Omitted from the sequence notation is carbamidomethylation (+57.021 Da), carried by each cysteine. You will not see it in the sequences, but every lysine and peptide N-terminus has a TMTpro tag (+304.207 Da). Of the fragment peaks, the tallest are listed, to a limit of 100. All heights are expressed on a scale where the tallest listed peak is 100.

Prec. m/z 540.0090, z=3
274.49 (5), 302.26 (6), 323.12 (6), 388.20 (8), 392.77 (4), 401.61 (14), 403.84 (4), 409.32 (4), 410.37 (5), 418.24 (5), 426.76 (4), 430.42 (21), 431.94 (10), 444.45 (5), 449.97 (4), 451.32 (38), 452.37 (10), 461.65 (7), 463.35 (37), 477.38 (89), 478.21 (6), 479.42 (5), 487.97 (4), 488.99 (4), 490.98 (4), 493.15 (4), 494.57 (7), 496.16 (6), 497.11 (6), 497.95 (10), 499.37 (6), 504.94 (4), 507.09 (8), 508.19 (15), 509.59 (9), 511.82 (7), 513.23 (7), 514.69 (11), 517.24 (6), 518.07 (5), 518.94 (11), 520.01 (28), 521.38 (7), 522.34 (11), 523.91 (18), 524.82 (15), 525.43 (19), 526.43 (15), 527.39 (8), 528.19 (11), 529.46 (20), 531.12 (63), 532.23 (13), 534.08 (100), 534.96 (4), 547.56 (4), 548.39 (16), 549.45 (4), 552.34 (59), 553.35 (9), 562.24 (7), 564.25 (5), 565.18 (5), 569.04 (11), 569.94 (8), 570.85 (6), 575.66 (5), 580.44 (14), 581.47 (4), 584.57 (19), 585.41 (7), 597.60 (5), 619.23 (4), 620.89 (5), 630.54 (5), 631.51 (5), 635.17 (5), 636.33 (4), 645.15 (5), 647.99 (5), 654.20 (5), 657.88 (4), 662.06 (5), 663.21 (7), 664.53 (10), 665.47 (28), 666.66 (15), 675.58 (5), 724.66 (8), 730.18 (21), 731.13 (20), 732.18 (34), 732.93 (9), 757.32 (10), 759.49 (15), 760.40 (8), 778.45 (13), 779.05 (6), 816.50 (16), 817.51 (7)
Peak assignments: 451.32 (y1); 552.34 (y2); 665.47 (y3); 430.42 (y5 2+); 418.24 (b1); 759.49 (b4); 816.50 (b5); 477.38 (b6 2+); 584.57 (b8 2+); 452.37 (y1 iso1); 553.35 (y2 iso1); 666.66 (y3 iso1); 760.40 (b4 iso1); 817.51 (b5 iso1)
Best hit: LIVEGHLTK
Estimated probability: 99%
Other contenders: -
Elemental formula: C62[13C]14H130N14[15N]4O19; Precursor error: -3.6 ppm; Explained intensity: 27%; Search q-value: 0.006; Order taken from the database: I2-E4

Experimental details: The sample was sourced from Homo sapiens. Sample details: strain: HEK293A; material: cells; extract: streptavidin pulldown of biotinylated proteins; multiplexed conditions: Galphaq(Q209L)-TurboID, Galphaq(wild type)-TurboID, TurboID-CaaX control. The protein sample was treated with trypsin for digestion. Spectra were recorded on Orbitrap Fusion using CID fragmentation. Low-resolution MS/MS; allow 0.5 m/z on fragment masses.